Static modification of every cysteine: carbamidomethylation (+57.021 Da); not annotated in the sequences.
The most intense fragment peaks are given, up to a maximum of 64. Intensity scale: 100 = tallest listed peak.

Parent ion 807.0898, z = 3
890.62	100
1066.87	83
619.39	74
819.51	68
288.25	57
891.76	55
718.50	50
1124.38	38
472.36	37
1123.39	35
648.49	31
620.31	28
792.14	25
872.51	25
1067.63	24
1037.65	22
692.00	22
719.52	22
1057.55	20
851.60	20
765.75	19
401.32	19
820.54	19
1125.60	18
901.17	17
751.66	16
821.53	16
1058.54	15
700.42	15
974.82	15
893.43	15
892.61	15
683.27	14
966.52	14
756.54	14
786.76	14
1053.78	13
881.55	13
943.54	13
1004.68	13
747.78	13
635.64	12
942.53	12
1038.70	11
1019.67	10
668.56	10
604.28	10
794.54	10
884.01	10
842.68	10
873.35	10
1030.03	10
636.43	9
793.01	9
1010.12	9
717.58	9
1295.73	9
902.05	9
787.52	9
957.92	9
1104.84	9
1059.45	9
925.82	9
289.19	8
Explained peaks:
288.25: y2+
401.32: y3+
472.36: y4+
619.39: y5+
620.31: y5+ M+1
648.49: b14++
692.00: b15++
700.42: y6-H2O+
718.50: y6+
756.54: b16-H2O++
765.75: b16++
792.14: b17-H2O++
819.51: y7+
820.54: y7+ M+1
842.68: b18-H2O++
851.60: b18++
872.51: y8-H2O+
873.35: y8-H2O+ M+1
890.62: y8+
891.76: y8+ M+1
901.17: b19++
974.82: b20++
1010.12: b21++
1037.65: y9+
1038.70: y9+ M+1
1057.55: b22-H2O++
1066.87: b22++
1123.39: b23++
1295.73: b14+
ID: SMTGHLLGGAGALESFATVM(ox)ALLR (prob. 99%)
Modified residues: oxidation on M20
Molecular formula: C105H175N29O32S2
Explained intensity: 67%
Backbone bonds with an ion: 10 of 23
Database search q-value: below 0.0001
Precursor neutral mass: 2418.248 Da
Residues the ladder does not order: S1-E14

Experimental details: In terms of species, the sample is from Cutibacterium granulosum DSM 20700. Protease used: trypsin. Setup: Orbitrap Fusion Lumos, CID. Fragment tolerance: 0.5 m/z.